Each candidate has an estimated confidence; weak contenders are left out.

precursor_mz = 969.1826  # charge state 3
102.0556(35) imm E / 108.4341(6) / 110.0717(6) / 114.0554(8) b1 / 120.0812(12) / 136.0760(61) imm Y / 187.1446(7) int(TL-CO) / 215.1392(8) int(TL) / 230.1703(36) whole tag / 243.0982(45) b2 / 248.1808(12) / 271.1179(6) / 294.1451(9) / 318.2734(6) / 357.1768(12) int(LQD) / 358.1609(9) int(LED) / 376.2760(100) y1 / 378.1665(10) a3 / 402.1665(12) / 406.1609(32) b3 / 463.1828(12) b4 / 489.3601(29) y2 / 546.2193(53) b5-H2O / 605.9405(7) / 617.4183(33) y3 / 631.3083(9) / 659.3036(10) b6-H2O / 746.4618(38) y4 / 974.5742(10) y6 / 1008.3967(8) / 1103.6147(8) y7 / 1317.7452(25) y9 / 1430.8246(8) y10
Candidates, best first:
1) [Acetyl]-AEYGTLLQDLTNNITLEDLEQLK[TMT6plex]	firm
Share of listed intensity explained: 86%
Bonds covered: 12 of 22
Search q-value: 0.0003
Organism: Homo sapiens
Residues the ladder does not order: T5-N13, T15-L16, D18-L19

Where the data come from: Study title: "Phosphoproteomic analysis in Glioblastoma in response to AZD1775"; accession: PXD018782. Derived from Homo sapiens. Protein cleavage by trypsin. The data were collected using HCD fragmentation.